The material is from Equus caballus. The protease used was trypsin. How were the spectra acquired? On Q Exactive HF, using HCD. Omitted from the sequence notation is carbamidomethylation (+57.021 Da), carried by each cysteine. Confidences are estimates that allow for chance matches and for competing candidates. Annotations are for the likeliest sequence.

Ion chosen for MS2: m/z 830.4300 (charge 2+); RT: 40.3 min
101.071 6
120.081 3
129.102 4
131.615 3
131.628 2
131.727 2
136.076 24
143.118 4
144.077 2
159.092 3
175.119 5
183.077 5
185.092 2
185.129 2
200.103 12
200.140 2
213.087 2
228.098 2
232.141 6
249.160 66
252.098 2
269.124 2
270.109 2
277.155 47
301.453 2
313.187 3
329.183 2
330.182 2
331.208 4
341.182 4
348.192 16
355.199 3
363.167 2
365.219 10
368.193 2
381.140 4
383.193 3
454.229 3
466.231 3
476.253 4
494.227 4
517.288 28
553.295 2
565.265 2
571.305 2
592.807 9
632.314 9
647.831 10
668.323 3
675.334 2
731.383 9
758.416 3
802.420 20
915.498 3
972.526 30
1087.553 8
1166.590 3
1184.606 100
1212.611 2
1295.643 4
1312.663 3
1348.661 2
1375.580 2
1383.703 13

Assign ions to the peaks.
  175.119 y1+ +R
  232.141 y2+ +G
  331.208 y3+ +V
  517.288 y4+ +W
  632.314 y5+ +D
  731.383 y6+ +V
  802.420 y7+ +A
  915.498 y8+ +L
  972.526 y9+ +G
  1087.553 y10+ +D
  1184.606 y11+ +P
  592.807 y11++
  1312.663 y12+ +Q
  1383.703 y13+ +A
  277.155 b2+ +YI
  348.192 b3+ +A
  476.253 b4+ +Q
  1166.590 y11-H2O+
  1295.643 y12-NH3+
  647.831 y12-H2O++
  330.182 b3-H2O+
  249.160 a2+
  185.092 int. PD-CO
  185.129 int. IA
  200.103 int. AQ
  213.087 int. PD
  270.109 int. PDG
  313.187 int. IAQ
  383.193 int. PDGL
  454.229 int. PDGLA
  553.295 int. PDGLAV
  101.071 immonium Q
  136.076 immonium Y
  159.092 immonium W

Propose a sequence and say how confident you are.
YIAQPDGLAVDWVGR (almost certain)